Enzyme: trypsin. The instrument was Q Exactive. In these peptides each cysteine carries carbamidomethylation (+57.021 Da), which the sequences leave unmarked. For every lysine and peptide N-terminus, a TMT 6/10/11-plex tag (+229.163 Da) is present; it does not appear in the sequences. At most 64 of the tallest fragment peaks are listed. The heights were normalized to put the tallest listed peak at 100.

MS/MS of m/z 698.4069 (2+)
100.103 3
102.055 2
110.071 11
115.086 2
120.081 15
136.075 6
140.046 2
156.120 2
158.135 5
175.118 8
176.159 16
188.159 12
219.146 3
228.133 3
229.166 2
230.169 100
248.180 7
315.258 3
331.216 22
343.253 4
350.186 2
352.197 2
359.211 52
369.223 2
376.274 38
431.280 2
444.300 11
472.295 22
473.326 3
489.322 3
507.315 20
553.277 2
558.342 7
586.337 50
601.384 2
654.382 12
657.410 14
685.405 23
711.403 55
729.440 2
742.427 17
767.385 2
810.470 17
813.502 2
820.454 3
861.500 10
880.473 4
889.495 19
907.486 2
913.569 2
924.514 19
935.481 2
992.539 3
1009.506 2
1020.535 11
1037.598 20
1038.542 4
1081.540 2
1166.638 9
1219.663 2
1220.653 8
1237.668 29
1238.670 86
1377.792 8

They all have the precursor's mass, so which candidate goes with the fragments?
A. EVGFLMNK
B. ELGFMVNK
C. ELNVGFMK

Option C. In terms of matched b and y ions, the counts are 4 for A, 6 for B and 14 for C.

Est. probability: 0.99
What each peak is: {"376.274": "y1+", "507.315": "y2+", "654.382": "y3+", "711.403": "y4+", "810.470": "y5+", "924.514": "y6+", "1037.598": "y7+", "359.211": "b1+", "472.295": "b2+", "586.337": "b3+", "685.405": "b4+", "742.427": "b5+", "889.495": "b6+", "1020.535": "b7+", "907.486": "y6-NH3+", "331.216": "a1+", "444.300": "a2+", "558.342": "a3+", "657.410": "a4+", "861.500": "a6+", "992.539": "a7+", "228.133": "int LN", "102.055": "immonium E", "120.081": "immonium F", "230.169": "cleaved tag"}